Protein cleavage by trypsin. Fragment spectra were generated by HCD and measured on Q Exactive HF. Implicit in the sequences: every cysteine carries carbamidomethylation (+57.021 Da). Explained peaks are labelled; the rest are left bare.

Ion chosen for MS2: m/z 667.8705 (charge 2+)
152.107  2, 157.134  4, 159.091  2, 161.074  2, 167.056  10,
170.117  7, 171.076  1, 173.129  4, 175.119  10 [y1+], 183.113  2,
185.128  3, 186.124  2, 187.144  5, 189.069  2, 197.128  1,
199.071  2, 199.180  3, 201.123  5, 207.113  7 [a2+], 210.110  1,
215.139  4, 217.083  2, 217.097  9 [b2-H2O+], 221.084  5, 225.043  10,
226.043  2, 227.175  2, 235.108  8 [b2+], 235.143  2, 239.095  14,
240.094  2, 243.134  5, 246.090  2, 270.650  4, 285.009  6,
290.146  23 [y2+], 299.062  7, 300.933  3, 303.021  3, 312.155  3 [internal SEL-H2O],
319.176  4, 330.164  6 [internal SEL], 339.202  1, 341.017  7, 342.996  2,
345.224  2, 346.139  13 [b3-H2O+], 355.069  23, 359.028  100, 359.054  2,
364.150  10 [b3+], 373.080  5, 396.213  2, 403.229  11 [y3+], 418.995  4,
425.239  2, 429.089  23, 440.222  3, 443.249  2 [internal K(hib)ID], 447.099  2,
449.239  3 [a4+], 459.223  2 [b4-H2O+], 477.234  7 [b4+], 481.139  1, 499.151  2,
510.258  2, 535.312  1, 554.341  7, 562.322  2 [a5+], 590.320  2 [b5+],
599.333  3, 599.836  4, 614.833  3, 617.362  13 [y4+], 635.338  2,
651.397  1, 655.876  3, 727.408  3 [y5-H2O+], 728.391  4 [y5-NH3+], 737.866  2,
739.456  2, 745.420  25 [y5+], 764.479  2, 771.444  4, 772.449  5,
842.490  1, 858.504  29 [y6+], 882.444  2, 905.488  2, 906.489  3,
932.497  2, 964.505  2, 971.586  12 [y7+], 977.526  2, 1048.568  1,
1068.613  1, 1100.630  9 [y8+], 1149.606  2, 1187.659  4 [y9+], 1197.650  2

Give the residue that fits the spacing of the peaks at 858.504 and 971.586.
Gap of 113.082 observed, consistent with residue mass 113.084 for leucine or isoleucine (L/I).

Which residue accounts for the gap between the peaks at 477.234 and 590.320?
The gap amounts to 113.086; the matching residue is leucine or isoleucine (L/I) at residue mass 113.084.

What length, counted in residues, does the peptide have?
A total of 10 residues.

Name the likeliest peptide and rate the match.
FSELLQK(hib)IDR
Estimated confidence: highly likely, 90%

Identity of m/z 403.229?
m/z 403.229 is y3+: the last 3 residues (IDR), charge 1+.

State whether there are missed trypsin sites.
It has none.

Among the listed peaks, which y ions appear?
y1, y2, y3, y4, y5, y6, y7, y8 and y9.

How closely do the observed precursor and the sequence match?
Computed m/z 667.8694, giving +1.7 ppm error.